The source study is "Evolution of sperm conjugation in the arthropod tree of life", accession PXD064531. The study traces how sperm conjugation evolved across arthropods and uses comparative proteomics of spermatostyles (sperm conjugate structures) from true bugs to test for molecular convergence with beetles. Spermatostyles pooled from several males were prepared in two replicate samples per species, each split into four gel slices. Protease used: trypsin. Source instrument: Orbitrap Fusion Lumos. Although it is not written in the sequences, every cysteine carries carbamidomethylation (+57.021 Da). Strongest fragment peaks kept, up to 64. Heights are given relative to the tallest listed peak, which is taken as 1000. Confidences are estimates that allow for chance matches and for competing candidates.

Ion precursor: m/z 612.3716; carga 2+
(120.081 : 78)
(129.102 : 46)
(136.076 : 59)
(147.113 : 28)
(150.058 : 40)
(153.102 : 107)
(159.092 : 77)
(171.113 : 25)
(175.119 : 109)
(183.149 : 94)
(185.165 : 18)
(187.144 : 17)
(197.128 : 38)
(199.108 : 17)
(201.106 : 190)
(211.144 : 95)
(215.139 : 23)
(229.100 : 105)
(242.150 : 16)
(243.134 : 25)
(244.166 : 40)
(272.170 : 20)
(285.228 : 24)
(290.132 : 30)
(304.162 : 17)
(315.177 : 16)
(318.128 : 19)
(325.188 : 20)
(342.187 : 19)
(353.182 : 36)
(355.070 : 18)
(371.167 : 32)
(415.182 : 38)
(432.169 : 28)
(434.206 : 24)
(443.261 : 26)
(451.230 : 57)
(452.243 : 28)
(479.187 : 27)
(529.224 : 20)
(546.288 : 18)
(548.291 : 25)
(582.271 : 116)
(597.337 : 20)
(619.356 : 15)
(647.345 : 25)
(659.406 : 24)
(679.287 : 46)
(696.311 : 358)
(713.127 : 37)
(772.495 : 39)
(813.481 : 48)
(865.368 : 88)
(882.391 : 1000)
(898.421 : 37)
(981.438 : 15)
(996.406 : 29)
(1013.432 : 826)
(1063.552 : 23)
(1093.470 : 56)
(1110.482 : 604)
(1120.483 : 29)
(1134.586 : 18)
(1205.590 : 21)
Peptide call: [-17.0265]-QQIVLATQLVK
Certainty: 90%
Mods: cyclisation to pyroglutamate on the N-terminus; Molecular formula: C56H98N14O16; Intensity explained: 4%; Bonds covered: 4 of 10; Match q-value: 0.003; Stretches of unproven order: Q1-I3, A6-V10
Marked peaks:
- y1-18, 129.102
- y1, 147.113
- a3, 325.188
- b3, 353.182
- b4, 452.243
- b6-17, 619.356
- y6, 659.406
- y7, 772.495
Likely also present: LPMWNMFER [z=2] - y1 175.119, b2 211.144, y2 304.162, b3 342.187, y3 451.230, y4 582.271, y5 696.311, y6 882.391, y7 1013.432, y8 1110.482